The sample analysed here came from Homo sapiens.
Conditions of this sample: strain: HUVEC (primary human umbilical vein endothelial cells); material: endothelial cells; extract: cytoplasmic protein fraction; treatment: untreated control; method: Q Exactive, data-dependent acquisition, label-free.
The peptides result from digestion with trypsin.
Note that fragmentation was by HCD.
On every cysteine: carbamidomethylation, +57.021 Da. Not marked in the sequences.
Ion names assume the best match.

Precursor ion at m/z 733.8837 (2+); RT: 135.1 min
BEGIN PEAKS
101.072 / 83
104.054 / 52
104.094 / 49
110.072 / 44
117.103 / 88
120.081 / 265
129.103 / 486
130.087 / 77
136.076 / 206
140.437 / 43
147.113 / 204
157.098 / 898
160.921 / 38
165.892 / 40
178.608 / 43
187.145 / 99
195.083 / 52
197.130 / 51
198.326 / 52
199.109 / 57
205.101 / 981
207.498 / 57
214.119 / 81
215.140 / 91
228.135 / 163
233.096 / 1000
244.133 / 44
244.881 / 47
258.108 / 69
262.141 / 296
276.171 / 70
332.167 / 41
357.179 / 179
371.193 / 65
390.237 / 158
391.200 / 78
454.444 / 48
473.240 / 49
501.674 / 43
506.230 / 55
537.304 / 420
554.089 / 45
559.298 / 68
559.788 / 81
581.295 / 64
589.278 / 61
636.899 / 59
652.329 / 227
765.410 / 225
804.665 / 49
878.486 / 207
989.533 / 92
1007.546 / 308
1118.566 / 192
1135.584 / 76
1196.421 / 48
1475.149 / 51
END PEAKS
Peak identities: 101.072 imm. Q | 104.054 imm. M | 120.081 imm. F | 129.103 y1-H2O | 130.087 y1-NH3 | 147.113 y1 | 205.101 a2 | 228.135 int. VQ | 233.096 b2 | 244.133 y2-H2O | 258.108 int. QE | 262.141 y2 | 276.171 int. FK | 332.167 b3 | 357.179 int. VQE | 371.193 int. QEL | 390.237 y3 | 391.200 int. DFK | 537.304 y4 | 559.298 y9-H2O++ | 559.788 y9-NH3++ | 652.329 y5 | 765.410 y6 | 878.486 y7 | 989.533 y8-H2O | 1007.546 y8 | 1118.566 y9-NH3 | 1135.584 y9
Candidate peptides: {"TMVQELLDFKDK": "99%"}
Mods: none
Elemental formula: C65H107N15O21S
Calculated mass: 1465.7487 Da
Precursor error: +2.8 ppm
Explained intensity: 70%
Bonds covered: 10 of 11
Species: Homo sapiens
Measured neutral mass: 1465.753 Da
Residues whose order the peaks leave open: T1-M2